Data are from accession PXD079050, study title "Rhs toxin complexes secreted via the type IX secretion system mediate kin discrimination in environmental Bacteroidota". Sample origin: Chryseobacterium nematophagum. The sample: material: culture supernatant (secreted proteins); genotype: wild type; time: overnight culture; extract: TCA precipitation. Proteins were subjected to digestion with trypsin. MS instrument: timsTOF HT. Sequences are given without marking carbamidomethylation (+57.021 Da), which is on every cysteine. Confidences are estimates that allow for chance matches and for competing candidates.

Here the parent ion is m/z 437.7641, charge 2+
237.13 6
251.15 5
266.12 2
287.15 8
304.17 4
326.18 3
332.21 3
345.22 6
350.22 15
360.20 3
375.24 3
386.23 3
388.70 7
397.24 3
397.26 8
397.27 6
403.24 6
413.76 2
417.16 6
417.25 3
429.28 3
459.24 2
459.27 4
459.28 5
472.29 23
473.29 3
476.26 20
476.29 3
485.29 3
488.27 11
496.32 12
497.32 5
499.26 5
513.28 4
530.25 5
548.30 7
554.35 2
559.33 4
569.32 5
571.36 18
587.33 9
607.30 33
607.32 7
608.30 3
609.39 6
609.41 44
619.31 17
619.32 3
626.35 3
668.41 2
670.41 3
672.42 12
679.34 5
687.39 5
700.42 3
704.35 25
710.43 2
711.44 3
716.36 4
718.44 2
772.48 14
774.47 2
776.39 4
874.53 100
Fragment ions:
375.24,y3 +SLR
472.29,y4 +P
571.36,y5 +V
304.17,b2 +FR
403.24,b3 +V
587.33,b5 +PS
700.42,b6 +L
710.43,y6-17
287.15,b2-17
386.23,b3-17
569.32,b5-18
559.33,a5
672.42,a6
874.53,precursor
Interpretation: FRVPSLR, 99%
Modifications: none | Formula: C40H67N13O9 | Error: -5.5 ppm | Explained intensity: 36% | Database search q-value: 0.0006